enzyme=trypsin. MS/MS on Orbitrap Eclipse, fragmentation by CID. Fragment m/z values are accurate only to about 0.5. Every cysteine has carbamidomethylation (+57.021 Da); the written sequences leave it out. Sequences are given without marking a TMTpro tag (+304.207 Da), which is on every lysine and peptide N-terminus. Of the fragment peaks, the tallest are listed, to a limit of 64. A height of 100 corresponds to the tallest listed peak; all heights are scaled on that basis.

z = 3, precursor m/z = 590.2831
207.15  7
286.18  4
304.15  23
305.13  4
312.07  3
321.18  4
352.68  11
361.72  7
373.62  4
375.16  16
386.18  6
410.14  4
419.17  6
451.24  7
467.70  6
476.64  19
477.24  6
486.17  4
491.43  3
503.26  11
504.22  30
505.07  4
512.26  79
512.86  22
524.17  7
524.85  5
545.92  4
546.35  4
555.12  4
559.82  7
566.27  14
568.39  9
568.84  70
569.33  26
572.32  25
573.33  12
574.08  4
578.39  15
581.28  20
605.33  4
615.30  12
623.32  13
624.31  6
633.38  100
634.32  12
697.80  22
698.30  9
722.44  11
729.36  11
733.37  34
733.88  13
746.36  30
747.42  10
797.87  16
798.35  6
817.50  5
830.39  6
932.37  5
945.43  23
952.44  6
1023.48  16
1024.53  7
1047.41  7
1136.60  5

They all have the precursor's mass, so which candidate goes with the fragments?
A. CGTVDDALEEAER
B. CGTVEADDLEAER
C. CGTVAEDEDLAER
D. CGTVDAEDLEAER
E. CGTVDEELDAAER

Answer A: CGTVDDALEEAER. Count the b and y ions that match: 16 for A, 9 for B, 8 for C, 10 for D and 9 for E.

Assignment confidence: 99%
Fragment annotation: 286.18 y(2)-H2O, 304.15 y(2), 373.62 y(6)++, 375.16 y(3), 467.70 b(6)-H2O++, 476.64 b(6)++, 486.17 y(4)-H2O, 503.26 b(7)-H2O++, 504.22 y(4), 505.07 y(4) 13C, 512.26 b(7)++, 524.17 y(9)++, 559.82 b(8)-H2O++, 568.84 b(8)++, 605.33 b(3)-H2O, 615.30 y(5)-H2O or y(11)-H2O++, 623.32 b(3), 633.38 y(5) or b(9)++, 697.80 b(10)++, 722.44 b(4), 729.36 y(6)-NH3, 733.37 b(11)++, 746.36 y(6), 747.42 y(6) 13C, 797.87 b(12)++, 817.50 y(7), 932.37 y(8), 952.44 b(6), 1023.48 b(7), 1024.53 b(7) 13C, 1047.41 y(9), 1136.60 b(8)